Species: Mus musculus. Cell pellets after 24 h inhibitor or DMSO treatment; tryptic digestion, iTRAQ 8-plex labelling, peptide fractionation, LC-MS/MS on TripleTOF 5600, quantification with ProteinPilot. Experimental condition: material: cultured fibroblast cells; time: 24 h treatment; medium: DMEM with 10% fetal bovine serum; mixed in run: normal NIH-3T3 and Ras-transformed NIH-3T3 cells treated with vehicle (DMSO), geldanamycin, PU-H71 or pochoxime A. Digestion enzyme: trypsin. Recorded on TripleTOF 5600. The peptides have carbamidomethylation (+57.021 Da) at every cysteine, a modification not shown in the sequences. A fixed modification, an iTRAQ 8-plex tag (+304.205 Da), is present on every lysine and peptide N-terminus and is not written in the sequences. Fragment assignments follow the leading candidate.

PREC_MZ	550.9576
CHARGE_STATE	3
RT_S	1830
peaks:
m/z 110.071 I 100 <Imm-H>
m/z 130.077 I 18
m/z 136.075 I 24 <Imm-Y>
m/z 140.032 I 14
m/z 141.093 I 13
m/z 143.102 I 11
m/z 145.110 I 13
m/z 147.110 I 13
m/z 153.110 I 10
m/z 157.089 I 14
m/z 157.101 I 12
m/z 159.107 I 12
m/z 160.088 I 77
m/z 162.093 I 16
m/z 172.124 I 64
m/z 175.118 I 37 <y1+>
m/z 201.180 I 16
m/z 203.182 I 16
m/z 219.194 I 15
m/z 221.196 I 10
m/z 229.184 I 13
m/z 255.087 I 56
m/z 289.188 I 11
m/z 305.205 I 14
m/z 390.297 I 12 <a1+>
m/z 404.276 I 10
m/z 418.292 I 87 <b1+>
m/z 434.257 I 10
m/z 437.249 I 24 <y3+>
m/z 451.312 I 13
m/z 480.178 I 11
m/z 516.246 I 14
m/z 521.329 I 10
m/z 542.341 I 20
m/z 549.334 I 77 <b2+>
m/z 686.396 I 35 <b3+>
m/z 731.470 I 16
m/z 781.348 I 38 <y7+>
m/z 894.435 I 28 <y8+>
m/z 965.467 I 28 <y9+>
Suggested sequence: LMHAIGGDDYVR (firm)
Calculated monoisotopic mass: 1649.8502 Da; Error: +0.4 ppm; Intensity explained: 48%; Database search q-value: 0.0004; Protein match: Prenylcysteine oxidase 1 (Pcyox1, Q9CQF9); Precursor neutral mass: 1649.851 Da; Order not shown by the fragments: G6-D9, Y10-V11